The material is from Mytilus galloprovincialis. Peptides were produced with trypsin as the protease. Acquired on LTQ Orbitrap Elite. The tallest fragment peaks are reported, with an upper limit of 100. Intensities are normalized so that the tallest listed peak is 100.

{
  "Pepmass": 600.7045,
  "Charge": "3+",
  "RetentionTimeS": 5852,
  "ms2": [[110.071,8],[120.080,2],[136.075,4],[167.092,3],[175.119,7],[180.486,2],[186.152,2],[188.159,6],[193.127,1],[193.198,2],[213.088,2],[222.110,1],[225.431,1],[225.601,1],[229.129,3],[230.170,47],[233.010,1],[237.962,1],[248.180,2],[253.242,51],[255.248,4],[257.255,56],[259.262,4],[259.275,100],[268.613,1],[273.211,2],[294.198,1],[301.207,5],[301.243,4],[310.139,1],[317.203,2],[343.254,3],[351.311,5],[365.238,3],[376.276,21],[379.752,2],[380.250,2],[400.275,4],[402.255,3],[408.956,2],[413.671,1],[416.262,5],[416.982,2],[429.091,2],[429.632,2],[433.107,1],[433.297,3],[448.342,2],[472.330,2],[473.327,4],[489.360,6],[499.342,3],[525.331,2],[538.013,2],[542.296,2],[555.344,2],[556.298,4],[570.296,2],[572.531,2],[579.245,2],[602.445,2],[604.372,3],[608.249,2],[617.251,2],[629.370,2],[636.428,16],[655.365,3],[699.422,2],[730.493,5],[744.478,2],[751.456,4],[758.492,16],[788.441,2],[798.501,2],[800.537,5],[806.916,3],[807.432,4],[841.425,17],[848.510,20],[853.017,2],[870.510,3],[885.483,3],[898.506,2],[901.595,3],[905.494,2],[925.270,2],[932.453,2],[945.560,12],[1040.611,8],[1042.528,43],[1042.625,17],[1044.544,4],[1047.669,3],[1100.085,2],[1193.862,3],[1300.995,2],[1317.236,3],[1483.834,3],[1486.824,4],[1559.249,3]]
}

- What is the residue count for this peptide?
  The peptide is 10 residues long.

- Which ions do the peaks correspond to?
  120.08 (immonium F), 230.17 (cleaved tag), 376.28 (y1), 379.75 (b3^2), 472.33 (y2-NH3), 489.36 (y2), 525.33 (b6^2), 636.43 (y3), 730.49 (a3), 751.46 (y4), 758.49 (b3), 848.51 (y5), 945.56 (y6), 1042.63 (y7)

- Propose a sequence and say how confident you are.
  [+229.1629]-GK[+229.1629]NPPPDFLK[+229.1629] - very high, 99%

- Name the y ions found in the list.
  y1, y2, y3, y4, y5, y6 and y7.

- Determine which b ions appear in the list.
  b3 and b6.

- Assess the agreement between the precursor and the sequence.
  The error is +0.2 ppm, given a calculated m/z of 600.7044.

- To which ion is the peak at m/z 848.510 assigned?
  Peak m/z 848.510 -> y5: the last 5 residues (PDFLK), charge 1+.